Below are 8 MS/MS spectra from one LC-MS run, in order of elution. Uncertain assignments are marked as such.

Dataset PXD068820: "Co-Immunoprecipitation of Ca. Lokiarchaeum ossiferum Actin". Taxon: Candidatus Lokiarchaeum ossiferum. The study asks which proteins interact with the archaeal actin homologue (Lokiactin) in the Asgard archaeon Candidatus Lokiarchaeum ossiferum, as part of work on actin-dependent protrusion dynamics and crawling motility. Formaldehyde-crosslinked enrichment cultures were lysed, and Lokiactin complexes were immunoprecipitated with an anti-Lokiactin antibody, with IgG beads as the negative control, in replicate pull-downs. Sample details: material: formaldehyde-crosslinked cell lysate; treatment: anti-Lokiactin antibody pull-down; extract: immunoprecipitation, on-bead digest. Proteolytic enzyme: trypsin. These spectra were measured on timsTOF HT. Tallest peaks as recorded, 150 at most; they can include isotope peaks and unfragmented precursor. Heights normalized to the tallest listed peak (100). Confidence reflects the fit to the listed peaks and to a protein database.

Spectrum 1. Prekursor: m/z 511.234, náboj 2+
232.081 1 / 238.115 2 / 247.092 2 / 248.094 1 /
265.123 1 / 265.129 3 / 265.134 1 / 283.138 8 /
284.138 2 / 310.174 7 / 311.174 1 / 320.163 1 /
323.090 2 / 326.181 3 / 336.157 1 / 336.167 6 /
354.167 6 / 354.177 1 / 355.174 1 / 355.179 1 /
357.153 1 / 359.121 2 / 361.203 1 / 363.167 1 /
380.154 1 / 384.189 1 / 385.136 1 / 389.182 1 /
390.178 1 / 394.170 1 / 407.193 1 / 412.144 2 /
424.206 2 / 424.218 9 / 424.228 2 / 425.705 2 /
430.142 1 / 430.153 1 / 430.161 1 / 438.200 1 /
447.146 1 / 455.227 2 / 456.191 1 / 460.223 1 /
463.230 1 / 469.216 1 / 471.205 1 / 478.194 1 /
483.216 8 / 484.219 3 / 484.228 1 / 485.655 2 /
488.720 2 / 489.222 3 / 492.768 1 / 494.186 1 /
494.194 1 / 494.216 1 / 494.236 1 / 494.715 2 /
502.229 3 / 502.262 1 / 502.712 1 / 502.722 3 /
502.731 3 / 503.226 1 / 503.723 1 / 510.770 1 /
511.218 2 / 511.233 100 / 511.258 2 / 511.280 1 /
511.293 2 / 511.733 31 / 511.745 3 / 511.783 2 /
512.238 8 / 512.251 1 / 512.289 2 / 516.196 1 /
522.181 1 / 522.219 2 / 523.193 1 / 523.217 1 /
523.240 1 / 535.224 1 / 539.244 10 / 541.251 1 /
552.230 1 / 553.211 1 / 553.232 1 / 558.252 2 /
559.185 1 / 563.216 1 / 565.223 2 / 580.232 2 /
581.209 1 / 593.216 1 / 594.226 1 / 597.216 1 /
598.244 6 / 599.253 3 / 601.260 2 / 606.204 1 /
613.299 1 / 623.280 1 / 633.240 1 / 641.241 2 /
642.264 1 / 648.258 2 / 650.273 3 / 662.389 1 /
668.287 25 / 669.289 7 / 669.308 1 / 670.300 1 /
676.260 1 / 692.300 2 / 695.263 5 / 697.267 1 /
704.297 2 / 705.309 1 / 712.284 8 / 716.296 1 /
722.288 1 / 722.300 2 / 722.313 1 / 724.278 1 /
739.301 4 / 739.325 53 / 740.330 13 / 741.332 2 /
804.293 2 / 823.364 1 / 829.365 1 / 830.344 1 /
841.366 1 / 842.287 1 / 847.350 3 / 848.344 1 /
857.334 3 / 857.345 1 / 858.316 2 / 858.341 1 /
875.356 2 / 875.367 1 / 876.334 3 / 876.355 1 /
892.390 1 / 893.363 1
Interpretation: N[Ammonia-loss]GKAEDNYK
Estimated confidence: 75%
Observed mass: 1020.453 Da
Marked peaks: 511.23 parent^2+, 739.33 y6, 668.29 y5, 740.33 y6 isotope, 539.24 y4, 424.22 y3, 712.28 b7, 283.14 b3, 483.22 b5, 310.17 y2, 669.29 y5 isotope, 598.24 b6, 336.17 b4-H2O, 695.26 b7-NH3, 847.35 a8, 326.18 a4, 484.22 b5 isotope, 502.23 parent-H2O^2+, 265.13 b3-H2O, 650.27 y5-H2O, 502.72 parent-NH3^2+, 580.23 b6-H2O, 359.12 int. EDN, 522.22 y4-NH3, 722.30 y6-NH3, 875.36 b8, 858.32 b8-NH3, 455.23 a5, 741.33 y6 2nd isotope, 425.71 y7-NH3^2+, 407.19 y3-NH3, 354.18 b4, 523.22 y4-NH3 isotope, 311.17 y2 isotope, 857.35 b8-H2O, 522.18 int. EDNY, 876.36 b8 isotope, 858.34 b8-H2O isotope, 430.15 int. AEDN, 503.72 parent-NH3^2+ 2nd isotope, 503.23 parent-NH3^2+ isotope, 581.21 b6-NH3

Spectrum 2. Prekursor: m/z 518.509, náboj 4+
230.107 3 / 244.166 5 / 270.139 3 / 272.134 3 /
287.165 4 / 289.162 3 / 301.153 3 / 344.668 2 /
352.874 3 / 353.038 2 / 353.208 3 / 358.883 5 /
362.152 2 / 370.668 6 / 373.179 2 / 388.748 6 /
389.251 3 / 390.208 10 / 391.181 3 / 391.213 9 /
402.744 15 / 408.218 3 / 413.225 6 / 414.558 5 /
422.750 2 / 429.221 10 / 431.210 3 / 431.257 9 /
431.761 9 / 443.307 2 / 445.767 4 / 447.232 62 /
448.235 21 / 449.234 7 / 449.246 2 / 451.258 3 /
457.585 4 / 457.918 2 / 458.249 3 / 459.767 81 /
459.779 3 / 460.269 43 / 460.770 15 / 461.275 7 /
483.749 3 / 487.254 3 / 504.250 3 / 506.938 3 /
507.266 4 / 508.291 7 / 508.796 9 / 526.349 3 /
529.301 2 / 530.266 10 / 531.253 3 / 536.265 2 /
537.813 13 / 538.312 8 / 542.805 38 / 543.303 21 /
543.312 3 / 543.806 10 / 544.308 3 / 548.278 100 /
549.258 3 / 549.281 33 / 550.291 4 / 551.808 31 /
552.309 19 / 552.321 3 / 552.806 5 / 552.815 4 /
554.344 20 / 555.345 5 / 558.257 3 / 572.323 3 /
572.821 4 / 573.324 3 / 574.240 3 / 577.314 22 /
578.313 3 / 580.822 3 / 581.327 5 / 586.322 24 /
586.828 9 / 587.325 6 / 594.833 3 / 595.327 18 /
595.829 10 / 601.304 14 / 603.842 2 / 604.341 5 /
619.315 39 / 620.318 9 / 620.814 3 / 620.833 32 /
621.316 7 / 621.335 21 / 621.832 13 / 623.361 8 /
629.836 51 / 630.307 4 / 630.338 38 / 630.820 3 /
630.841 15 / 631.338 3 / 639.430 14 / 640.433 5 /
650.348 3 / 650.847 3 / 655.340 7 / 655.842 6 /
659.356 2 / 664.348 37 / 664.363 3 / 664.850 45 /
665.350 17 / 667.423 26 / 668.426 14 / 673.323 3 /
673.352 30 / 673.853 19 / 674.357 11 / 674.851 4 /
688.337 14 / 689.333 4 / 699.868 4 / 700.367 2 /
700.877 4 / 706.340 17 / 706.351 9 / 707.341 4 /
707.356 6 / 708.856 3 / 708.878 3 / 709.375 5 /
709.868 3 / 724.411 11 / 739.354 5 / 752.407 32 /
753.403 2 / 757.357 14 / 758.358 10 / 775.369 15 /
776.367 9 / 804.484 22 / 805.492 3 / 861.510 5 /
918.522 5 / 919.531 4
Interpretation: unidentified
Observed mass: 2070.007 Da

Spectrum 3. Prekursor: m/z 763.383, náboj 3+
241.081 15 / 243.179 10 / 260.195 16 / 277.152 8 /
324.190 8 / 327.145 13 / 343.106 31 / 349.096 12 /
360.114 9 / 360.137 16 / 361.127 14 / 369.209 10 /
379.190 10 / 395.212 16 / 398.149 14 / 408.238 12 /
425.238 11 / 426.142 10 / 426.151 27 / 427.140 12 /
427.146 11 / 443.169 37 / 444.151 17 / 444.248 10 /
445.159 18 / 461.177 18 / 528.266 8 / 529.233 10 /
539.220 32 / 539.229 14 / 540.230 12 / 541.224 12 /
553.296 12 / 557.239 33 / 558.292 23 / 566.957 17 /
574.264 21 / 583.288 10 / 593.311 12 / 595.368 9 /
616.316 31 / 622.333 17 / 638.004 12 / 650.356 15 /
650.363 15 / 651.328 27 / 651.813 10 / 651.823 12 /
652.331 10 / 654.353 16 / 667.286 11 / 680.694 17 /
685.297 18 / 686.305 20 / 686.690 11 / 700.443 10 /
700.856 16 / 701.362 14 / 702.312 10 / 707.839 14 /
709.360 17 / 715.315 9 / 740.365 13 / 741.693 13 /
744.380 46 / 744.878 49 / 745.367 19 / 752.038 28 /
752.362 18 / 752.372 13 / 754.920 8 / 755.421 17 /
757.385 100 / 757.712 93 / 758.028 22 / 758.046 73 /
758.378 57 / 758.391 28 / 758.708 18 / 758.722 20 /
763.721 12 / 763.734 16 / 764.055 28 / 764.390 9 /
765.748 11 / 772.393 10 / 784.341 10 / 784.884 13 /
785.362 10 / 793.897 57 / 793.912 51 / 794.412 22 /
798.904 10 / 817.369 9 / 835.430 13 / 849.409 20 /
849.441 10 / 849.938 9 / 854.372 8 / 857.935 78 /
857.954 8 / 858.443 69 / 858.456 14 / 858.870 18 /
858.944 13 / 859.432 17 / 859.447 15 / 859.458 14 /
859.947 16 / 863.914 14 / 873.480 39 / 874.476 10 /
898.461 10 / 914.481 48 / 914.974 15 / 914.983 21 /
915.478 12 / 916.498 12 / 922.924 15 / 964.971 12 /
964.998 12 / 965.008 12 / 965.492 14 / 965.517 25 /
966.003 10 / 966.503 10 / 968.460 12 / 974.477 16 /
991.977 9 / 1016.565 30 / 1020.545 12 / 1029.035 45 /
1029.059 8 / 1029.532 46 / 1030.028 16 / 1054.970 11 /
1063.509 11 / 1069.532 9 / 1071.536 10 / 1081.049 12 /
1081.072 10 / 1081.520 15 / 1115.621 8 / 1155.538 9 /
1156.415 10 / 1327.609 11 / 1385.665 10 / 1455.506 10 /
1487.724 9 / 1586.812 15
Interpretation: QCQTLQVSVADAEQRGENALK
Estimated confidence: 99%
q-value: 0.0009 | Observed mass: 2287.127 Da
Marked peaks: 757.39 parent-H2O^3+, 757.71 parent-H2O^3+ isotope, 857.94 y16^2+, 758.05 parent-H2O^3+ 2nd isotope, 858.44 y16^2+ isotope, 758.38 parent-H2O^3+ 3rd isotope, 793.91 y15^2+, 744.88 y14^2+ isotope, 914.48 y17^2+, 1029.53 y19^2+ isotope, 744.38 y14^2+, 1029.04 y19^2+, 443.17 b4-H2O, 557.24 b5-NH3, 343.11 b3-NH3, 651.33 y12^2+, 965.52 y18^2+ isotope, 558.29 y10^2+, 794.41 y15^2+ isotope, 914.98 y17^2+ isotope, 574.26 b5, 849.41 b16-NH3^2+, 461.18 b4, 685.30 b6-NH3, 444.15 b4-NH3, 360.14 b3, 700.86 y13^2+, 260.20 y2, 1030.03 y19^2+ 2nd isotope, 859.45 y16^2+ 3rd isotope, 1586.81 y15, 701.36 y13^2+ isotope, 858.94 y16^2+ 2nd isotope, 965.01 y18^2+, 915.48 y17^2+ 2nd isotope, 651.82 y12^2+ isotope, 898.46 y8-NH3, 1071.54 b20^2+, 702.31 b6, 849.44 y16-NH3^2+, 849.94 y16-NH3^2+ isotope, 1155.54 b11-H2O, 1487.72 y14

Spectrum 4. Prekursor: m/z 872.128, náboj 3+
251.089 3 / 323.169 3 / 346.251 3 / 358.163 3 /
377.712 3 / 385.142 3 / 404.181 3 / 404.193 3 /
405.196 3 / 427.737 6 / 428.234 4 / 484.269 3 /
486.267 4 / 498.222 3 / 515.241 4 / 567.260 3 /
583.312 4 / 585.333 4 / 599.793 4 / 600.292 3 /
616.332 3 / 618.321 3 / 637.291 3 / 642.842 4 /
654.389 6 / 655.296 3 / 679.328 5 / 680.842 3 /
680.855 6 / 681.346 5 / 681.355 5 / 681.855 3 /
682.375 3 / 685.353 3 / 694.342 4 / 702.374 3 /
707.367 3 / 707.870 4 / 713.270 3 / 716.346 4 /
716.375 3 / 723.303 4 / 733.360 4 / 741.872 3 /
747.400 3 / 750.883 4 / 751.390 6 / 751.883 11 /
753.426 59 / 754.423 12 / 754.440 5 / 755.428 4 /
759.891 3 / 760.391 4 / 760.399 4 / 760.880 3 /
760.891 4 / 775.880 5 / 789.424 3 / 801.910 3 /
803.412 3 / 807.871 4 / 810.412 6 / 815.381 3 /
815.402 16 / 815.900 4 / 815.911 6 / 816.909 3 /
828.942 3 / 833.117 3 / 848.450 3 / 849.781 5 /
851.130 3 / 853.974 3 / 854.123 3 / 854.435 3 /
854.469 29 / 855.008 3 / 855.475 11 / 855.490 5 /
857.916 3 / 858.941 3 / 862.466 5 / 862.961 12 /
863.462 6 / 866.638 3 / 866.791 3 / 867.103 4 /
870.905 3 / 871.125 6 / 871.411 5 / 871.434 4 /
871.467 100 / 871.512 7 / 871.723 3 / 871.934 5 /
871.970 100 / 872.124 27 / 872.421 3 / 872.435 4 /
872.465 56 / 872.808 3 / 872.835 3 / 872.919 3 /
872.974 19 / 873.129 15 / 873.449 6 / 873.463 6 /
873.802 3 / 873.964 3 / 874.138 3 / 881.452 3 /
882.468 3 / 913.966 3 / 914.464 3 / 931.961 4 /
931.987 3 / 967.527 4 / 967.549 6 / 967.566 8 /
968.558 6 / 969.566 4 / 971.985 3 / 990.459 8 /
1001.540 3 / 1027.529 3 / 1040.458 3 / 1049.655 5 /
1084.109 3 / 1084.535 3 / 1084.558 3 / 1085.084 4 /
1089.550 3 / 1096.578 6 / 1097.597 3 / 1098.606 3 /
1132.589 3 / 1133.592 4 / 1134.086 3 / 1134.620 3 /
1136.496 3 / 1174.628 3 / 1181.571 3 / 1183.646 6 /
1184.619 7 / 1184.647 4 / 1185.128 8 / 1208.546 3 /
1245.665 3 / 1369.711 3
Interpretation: TFTVTEKPEVIDASELTAAVTTYK
Estimated confidence: 40%
Observed mass: 2613.362 Da
Marked peaks: 753.43 y7, 872.47 parent^3+ isotope, 854.47 y8, 872.12 parent^3+, 815.40 b15-H2O^2+, 754.42 y7 isotope, 855.48 y8 isotope, 1096.58 y10, 680.86 b12^2+, 815.91 b15-H2O^2+ isotope, 427.74 y8^2+, 1183.65 y11, 968.56 y9 isotope, 967.55 y9, 751.39 b14-NH3^2+, 679.33 b6, 681.36 b12^2+ isotope, 755.43 y7 2nd isotope, 760.39 b14^2+ isotope, 760.40 b14^2+ isotope, 428.23 y8^2+ isotope, 815.90 b15-H2O^2+ isotope, 750.88 b14-H2O^2+, 583.31 y11-H2O^2+, 1184.65 y11 isotope, 707.87 b13-NH3^2+, 969.57 y9 2nd isotope, 760.89 b14^2+ 2nd isotope, 1245.67 b11, 484.27 y9^2+, 789.42 b7-H2O, 681.86 b12^2+ 2nd isotope, 716.38 b13^2+, 759.89 b14^2+, 707.37 b13-H2O^2+, 1132.59 b10, 682.38 y6, 1174.63 y22-H2O^2+, 685.35 y13^2+, 1369.71 y13

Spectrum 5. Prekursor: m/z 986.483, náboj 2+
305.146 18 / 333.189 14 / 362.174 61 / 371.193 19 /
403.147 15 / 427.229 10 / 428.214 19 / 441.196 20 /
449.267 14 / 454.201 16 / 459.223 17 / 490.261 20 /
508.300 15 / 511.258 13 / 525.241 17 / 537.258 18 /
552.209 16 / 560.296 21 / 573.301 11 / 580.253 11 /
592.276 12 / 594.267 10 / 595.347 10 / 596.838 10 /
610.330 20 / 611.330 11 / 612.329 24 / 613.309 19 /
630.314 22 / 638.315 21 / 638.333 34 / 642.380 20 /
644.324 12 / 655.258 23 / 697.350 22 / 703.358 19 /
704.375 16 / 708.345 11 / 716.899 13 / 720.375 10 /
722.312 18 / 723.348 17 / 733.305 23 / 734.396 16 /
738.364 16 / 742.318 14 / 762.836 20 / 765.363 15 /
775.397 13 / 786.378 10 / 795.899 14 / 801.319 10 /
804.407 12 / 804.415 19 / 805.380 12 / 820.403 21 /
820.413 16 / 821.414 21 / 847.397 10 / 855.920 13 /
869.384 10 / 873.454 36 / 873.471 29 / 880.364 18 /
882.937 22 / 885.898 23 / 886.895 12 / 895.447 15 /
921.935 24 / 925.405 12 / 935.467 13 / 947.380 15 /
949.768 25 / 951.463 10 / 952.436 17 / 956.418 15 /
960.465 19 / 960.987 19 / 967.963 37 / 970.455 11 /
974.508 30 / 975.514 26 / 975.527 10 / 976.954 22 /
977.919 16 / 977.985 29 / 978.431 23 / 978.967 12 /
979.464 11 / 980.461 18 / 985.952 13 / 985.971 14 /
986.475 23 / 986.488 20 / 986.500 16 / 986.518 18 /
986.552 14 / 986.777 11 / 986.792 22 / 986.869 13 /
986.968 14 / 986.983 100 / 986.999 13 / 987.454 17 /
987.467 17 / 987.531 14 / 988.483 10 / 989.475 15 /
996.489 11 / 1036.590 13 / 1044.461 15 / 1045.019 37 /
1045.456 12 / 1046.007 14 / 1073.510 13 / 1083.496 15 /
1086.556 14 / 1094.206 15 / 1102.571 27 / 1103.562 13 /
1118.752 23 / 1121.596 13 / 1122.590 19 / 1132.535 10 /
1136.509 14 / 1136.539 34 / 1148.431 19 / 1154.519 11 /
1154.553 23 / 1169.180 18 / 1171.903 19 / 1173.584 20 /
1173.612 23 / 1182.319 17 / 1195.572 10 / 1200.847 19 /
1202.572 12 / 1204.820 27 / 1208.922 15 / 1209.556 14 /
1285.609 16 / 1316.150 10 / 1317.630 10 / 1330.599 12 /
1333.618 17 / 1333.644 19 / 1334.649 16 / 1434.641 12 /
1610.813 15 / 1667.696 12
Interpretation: VFDLYC[Carbamidomethyl]AQTGIQEDIAK picked at isotope +1
Estimated confidence: 90%
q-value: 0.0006 | Observed mass: 1970.951 Da (M+1 peak)
Marked peaks: 362.17 b3, 974.51 y9, 873.47 y8, 1102.57 y10, 975.51 y9 isotope, 1173.61 y11, 638.32 b5, 1333.64 y12, 703.36 y6, 1334.65 y12 isotope, 869.38 b7

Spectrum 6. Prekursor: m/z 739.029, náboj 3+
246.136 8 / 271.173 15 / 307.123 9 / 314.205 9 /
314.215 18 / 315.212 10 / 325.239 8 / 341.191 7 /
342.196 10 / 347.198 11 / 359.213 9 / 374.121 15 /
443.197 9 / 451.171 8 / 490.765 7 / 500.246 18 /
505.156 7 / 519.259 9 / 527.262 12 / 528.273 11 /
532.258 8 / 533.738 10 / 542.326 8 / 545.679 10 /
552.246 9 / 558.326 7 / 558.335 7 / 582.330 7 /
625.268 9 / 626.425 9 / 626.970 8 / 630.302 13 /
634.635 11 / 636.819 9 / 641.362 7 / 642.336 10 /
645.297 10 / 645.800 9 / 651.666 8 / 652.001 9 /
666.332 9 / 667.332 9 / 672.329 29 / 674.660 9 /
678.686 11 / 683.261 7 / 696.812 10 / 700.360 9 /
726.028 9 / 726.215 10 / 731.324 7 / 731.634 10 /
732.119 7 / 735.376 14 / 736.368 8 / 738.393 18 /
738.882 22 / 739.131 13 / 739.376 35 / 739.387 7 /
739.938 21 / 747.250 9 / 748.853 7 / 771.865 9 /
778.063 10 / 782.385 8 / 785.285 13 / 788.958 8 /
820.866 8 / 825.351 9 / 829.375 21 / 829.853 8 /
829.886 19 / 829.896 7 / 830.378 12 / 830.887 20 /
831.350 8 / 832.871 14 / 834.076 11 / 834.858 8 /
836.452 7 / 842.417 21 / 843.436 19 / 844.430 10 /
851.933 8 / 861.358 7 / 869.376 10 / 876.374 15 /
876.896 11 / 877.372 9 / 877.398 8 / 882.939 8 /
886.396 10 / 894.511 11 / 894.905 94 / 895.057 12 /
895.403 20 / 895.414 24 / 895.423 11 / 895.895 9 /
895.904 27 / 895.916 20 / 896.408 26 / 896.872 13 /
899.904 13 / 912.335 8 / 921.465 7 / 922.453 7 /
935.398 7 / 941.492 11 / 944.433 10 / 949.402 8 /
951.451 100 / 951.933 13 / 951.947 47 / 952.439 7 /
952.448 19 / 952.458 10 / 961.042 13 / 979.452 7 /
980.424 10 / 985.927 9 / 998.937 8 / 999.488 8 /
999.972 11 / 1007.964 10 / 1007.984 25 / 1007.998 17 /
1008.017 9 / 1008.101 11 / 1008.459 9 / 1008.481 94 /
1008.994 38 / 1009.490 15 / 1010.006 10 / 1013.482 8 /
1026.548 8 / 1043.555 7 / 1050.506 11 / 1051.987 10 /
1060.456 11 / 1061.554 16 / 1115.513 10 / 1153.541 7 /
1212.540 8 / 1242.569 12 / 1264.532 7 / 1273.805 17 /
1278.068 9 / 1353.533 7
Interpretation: SIIIMDEENQTVW[Oxidation]LWHGK
Estimated confidence: 35%
Observed mass: 2214.065 Da
Marked peaks: 951.45 y15^2+, 894.91 y14^2+, 951.95 y15^2+ isotope, 1007.98 y16^2+, 895.41 y14^2+ isotope, 842.42 y6, 829.38 y13^2+, 895.40 y14^2+ isotope, 952.45 y15^2+ 2nd isotope, 527.26 y4, 941.49 y7, 886.40 y14-NH3^2+, 771.87 y12^2+, 314.21 b3, 820.87 y13-NH3^2+, 999.49 y16-NH3^2+, 341.19 y3, 558.33 b5, 505.16 int. MDEE

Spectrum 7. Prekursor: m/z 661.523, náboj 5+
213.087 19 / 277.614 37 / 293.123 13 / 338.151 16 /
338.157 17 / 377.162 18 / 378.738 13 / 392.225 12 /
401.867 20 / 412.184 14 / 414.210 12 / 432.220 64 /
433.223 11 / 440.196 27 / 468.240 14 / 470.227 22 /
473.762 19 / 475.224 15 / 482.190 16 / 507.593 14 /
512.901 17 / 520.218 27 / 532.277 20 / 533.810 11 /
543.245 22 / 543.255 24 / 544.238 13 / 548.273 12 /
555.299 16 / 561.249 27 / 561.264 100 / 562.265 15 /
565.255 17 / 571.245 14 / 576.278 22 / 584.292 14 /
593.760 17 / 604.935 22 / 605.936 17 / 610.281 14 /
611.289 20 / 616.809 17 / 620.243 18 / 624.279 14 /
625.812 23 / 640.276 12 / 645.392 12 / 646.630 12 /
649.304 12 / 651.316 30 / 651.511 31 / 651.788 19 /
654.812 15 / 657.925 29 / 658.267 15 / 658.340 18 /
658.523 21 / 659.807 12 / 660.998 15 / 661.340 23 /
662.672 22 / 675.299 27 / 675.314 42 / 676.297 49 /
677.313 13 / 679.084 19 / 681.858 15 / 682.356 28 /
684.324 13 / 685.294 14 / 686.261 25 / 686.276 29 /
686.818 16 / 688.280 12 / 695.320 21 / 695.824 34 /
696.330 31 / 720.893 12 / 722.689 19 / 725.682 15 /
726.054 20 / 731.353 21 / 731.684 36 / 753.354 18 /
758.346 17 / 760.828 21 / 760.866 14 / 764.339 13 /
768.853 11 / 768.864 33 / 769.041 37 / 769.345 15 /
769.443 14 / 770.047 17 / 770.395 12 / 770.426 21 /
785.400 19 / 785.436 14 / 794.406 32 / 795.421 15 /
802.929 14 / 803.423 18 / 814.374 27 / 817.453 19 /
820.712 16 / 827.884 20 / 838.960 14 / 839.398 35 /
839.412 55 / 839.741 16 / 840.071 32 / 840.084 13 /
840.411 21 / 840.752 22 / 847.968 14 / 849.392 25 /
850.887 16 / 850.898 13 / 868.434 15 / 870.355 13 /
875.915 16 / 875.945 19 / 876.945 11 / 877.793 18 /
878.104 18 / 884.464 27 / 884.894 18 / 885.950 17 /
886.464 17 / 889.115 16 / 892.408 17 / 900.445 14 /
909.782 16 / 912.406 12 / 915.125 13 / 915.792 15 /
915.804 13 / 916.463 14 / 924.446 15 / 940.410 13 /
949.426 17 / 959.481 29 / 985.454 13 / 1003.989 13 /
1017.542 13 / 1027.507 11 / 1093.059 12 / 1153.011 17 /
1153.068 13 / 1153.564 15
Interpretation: ADNKFNKEQQN[Deamidated]AFYEILHLPNLNEEQR
Estimated confidence: 10%
Other possibilities: ADNKFNKEQQ[Deamidated]NAFYEILHLPNLNEEQR (5%); ADNKFN[Deamidated]KEQQNAFYEILHLPNLNEEQR (5%); ADNKFNKEQ[Deamidated]QNAFYEILHLPNLNEEQR (5%)
Observed mass: 3302.579 Da
Marked peaks (best match): 561.26 y4, 432.22 y3, 839.41 b21^3+, 769.04 b19^3+, 731.68 b18^3+ isotope, 695.82 b12^2+ isotope, 768.86 b13^2+, 794.41 y13-NH3^2+, 840.07 b21^3+ 2nd isotope, 696.33 b12^2+ 2nd isotope, 657.93 parent-H2O^5+, 675.30 y5, 884.46 y14^2+, 543.26 y4-H2O, 576.28 b5, 731.35 b18^3+, 840.41 b21^3+ 3rd isotope, 695.32 b12^2+, 401.87 b10^3+, 875.95 y14-NH3^2+, 803.42 y13^2+ isotope, 512.90 b13^3+, 338.16 y5^2+, 616.81 y10-NH3^2+, 686.82 b12-NH3^2+, 839.74 b21^3+ isotope, 562.27 y4 isotope, 681.86 y11^2+, 1153.56 b19^2+ isotope, 412.18 b4-NH3, 610.28 b15^3+, 802.93 y13^2+, 544.24 y4-NH3, 915.13 b23^3+, 1153.07 b19^2+, 548.27 y9-NH3^2+, 770.40 y6-H2O, 659.81 b11^2+, 414.21 y3-H2O, 433.22 y3 isotope

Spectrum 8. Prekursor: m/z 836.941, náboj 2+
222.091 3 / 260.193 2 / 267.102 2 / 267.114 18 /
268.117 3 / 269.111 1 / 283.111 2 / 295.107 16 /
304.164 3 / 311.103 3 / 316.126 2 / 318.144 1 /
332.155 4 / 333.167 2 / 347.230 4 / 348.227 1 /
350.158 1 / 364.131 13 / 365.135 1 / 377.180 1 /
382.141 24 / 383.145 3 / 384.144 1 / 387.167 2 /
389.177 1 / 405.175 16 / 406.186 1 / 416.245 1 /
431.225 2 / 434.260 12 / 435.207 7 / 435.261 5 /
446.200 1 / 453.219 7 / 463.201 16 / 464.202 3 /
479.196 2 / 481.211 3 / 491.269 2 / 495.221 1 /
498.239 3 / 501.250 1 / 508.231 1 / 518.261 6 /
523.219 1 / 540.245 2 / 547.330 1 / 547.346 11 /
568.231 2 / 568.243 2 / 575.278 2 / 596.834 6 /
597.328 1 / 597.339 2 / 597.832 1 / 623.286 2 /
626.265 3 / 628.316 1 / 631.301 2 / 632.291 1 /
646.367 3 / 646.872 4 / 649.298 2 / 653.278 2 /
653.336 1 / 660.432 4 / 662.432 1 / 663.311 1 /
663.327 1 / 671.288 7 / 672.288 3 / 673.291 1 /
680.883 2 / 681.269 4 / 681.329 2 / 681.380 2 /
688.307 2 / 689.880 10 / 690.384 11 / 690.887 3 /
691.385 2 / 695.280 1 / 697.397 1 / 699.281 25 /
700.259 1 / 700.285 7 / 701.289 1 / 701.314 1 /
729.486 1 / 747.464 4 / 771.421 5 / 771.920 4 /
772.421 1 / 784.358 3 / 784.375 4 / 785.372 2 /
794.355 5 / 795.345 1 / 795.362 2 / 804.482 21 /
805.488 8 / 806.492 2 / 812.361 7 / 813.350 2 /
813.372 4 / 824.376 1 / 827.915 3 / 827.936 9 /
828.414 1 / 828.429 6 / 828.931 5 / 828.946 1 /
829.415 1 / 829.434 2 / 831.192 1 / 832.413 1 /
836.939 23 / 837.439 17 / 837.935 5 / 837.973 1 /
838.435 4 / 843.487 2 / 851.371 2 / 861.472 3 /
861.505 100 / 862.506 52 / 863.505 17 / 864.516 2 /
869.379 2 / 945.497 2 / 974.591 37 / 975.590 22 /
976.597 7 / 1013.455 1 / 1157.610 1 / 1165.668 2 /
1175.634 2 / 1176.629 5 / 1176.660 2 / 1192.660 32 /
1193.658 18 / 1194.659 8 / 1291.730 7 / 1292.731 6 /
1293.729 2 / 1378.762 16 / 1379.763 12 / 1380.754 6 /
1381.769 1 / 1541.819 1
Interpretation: MYSVW[Dioxidation]IGGSILSSLK
Estimated confidence: 90%
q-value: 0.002 | Observed mass: 1671.867 Da
Marked peaks: 861.51 y9, 862.51 y9 isotope, 974.59 y10, 1192.66 y11, 699.28 b5, 382.14 b3, 836.94 parent^2+, 975.59 y10 isotope, 804.48 y8, 1193.66 y11 isotope, 267.11 a2, 837.44 parent^2+ isotope, 863.51 y9 2nd isotope, 405.18 int. SVW[Dioxidation], 1378.76 y13, 295.11 b2, 463.20 b4-H2O, 364.13 b3-H2O, 434.26 y4, 1379.76 y13 isotope, 690.38 y13^2+ isotope, 547.35 y5, 689.88 y13^2+, 827.94 parent-H2O^2+, 1194.66 y11 2nd isotope, 805.49 y8 isotope, 812.36 b6, 700.29 b5 isotope, 1291.73 y12, 976.60 y10 2nd isotope, 453.22 a4, 671.29 a5, 1292.73 y12 isotope, 596.83 y11^2+, 518.26 int. SVW[Dioxidation]I, 837.94 parent^2+ 2nd isotope, 794.36 b6-H2O, 771.42 y14^2+, 435.26 y4 isotope, 347.23 y3, 747.46 y7, 646.87 y12^2+ isotope, 771.92 y14^2+ isotope, 681.27 b5-H2O, 838.44 parent^2+ 3rd isotope, 660.43 y6, 784.38 a6, 268.12 a2 isotope, 481.21 b4, 672.29 a5 isotope, 646.37 y12^2+, 383.15 b3 isotope, 690.89 y13^2+ 2nd isotope, 464.20 b4-H2O isotope, 869.38 b7, 785.37 a6 isotope, 806.49 y8 2nd isotope, 1175.63 y11-NH3, 387.17 int. SVW[Dioxidation]-H2O, 681.38 y13-NH3^2+, 864.52 y9 3rd isotope, 597.34 y11^2+ isotope, 795.36 b6-H2O isotope, 568.24 int. YSVW[Dioxidation], 843.49 y9-H2O, 691.39 y13^2+ 3rd isotope, 260.19 y2, 851.37 b7-H2O, 1293.73 y12 2nd isotope, 680.88 y13-H2O^2+, 1541.82 y14, 772.42 y14^2+ 2nd isotope, 701.29 b5 2nd isotope, 318.14 int. VW[Dioxidation], 365.14 b3-H2O isotope, 1013.46 b9, 673.29 a5 2nd isotope, 416.25 y4-H2O